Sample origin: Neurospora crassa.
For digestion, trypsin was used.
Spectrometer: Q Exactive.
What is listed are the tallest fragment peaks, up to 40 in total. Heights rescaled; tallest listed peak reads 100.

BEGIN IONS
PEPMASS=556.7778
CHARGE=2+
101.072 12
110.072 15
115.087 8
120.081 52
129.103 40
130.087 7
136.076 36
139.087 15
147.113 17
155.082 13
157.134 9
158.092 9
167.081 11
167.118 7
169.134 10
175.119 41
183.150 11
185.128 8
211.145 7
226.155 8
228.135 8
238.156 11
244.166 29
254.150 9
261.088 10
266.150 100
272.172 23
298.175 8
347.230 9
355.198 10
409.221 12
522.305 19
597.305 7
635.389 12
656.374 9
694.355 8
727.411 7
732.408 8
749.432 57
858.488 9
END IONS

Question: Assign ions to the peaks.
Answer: 175.119 (y1 +R), 409.221 (y3 +SF), 522.305 (y4 +L), 635.389 (y5 +I), 749.432 (y6 +N), 158.092 (y1-NH3), 732.408 (y6-NH3), 167.081 (b2-H3PO4), 266.150 (b3-H3PO4), 228.135 (int. NI), 120.081 (F immonium)

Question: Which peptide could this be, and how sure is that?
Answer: S[Phospho]PVNILSFR (99%)

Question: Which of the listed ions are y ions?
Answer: y1, y3, y4, y5 and y6.